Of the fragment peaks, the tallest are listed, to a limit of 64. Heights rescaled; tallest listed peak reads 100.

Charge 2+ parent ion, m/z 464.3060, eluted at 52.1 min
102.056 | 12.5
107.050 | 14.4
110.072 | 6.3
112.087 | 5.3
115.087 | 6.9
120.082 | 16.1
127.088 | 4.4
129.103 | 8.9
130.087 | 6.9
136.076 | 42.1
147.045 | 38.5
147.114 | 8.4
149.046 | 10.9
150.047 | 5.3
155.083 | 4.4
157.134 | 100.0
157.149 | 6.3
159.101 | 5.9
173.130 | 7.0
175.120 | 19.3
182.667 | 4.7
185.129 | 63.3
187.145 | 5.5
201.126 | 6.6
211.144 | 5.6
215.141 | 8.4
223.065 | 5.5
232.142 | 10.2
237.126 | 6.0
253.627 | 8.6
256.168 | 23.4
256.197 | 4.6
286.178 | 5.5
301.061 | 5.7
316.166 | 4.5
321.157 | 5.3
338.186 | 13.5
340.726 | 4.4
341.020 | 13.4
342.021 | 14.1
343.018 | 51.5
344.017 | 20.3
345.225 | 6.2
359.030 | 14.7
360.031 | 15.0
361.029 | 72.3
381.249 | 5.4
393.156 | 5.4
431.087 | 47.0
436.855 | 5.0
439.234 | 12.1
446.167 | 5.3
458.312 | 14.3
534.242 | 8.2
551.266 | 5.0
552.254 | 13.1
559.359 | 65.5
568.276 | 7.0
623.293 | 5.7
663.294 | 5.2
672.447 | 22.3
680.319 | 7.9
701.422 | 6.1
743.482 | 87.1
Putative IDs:
* AIAITLIGR (99%)
Modified residues: none
Molecular formula: C42H78N12O11
Mass error: +6.6 ppm
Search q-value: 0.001
From protein: Large ribosomal subunit protein uL13m (MRPL23, Q12487)
Location: 34-42
Measured neutral mass: 926.597 Da
Residues whose order the peaks leave open: A1-I2
Fragment assignments:
imm R-NH3 112.087
a2 157.134
y1 175.120
b2 185.129
y2 232.142
b3 256.168
AIT internal 286.178
y3 345.225
y4 458.312
y5 559.359
y6 672.447
y7 743.482

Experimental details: Material from Saccharomyces cerevisiae was analysed. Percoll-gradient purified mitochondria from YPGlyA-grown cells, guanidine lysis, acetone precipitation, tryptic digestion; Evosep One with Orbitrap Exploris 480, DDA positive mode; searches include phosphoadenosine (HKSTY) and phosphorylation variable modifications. Conditions of this sample: material: mitochondria; genotype: fmp40 deletion; method: Orbitrap Exploris 480, DDA positive mode. Digestion was done with trypsin. Tandem mass spectra were obtained by HCD.